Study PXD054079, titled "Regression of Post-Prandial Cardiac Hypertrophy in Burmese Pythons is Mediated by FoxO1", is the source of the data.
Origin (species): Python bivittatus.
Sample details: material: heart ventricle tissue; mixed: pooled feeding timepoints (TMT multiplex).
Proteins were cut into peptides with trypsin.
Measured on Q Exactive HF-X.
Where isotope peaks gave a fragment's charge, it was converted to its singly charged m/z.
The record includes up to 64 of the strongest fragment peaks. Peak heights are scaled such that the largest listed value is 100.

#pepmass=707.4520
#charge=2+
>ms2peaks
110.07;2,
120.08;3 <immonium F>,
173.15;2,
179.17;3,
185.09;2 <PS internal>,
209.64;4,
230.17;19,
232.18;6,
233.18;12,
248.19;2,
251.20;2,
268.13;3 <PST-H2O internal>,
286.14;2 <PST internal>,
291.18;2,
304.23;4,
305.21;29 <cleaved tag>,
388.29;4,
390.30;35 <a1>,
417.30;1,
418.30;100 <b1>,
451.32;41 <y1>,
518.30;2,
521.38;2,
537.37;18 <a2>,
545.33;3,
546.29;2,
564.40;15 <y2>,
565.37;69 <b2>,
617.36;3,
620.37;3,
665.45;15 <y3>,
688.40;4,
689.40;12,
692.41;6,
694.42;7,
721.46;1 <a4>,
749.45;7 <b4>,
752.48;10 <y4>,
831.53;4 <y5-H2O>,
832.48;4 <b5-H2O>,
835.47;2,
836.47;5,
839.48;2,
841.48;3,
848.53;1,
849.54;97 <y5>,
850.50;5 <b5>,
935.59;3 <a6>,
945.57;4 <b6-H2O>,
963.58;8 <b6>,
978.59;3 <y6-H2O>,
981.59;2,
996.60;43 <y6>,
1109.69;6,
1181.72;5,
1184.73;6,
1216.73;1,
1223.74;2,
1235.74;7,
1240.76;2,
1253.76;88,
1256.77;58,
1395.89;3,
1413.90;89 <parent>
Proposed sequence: [TMTpro]-LFPSTLK[TMTpro]
Estimated probability: 0.99
PTMs: a TMTpro tag on the N-terminus and a TMTpro tag on K7
Monoisotopic mass: 1412.8888 Da
Precursor mass error: +0.4 ppm
Share of listed intensity explained: 67%
Bond coverage: 6 of 6
Taxon: Python bivittatus
Measured neutral mass: 1412.889 Da
Order taken from the database: none